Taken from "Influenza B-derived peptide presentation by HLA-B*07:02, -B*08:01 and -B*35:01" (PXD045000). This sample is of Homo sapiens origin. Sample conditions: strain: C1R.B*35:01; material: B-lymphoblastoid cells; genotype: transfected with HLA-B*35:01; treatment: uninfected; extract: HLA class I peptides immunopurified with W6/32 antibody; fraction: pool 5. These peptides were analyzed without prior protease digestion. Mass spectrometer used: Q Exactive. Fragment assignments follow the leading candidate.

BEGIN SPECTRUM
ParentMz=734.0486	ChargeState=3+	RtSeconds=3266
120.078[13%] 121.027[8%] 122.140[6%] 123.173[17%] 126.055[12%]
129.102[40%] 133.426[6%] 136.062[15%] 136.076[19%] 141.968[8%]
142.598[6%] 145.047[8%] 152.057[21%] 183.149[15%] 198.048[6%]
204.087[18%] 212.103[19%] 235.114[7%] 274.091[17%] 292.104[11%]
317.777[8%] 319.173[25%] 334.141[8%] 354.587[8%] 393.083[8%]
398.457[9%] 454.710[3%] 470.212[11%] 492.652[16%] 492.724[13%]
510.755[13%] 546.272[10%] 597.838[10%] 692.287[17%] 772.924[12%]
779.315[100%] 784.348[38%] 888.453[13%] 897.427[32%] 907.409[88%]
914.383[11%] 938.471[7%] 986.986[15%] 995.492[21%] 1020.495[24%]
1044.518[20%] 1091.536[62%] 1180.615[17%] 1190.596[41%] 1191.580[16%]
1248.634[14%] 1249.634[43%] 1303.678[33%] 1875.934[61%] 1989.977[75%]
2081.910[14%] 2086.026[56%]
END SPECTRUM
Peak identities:
  319.173 y3 +SGR
  692.287 y6 +EED
  779.315 y7 +S
  907.409 y8 +K
  1020.495 y9 +L
  510.755 y9++
  1091.536 y10 +A
  546.272 y10++
  1190.596 y11 +V
  1303.678 y12 +I
  772.924 y14++ +QI
  1875.934 y17 +TDD
  938.471 y17++
  1989.977 y18 +N
  995.492 y18++
  784.348 b7
  897.427 b8 +I
  1180.615 b11 +IVA
  986.986 y18-NH3++
  183.149 a2
  212.103 internal PN
Peptide: IPNTDDQIIVALKSEEDSGR
Assignment confidence: 99%
Alternatives: none in contention
PTMs: none
Elemental formula: C92H154N26O36
Error: +10.0 ppm
Protein match: Soluble calcium-activated nucleotidase 1 (CANT1, Q8WVQ1)
Organism: Homo sapiens
Neutral mass: 2199.124 Da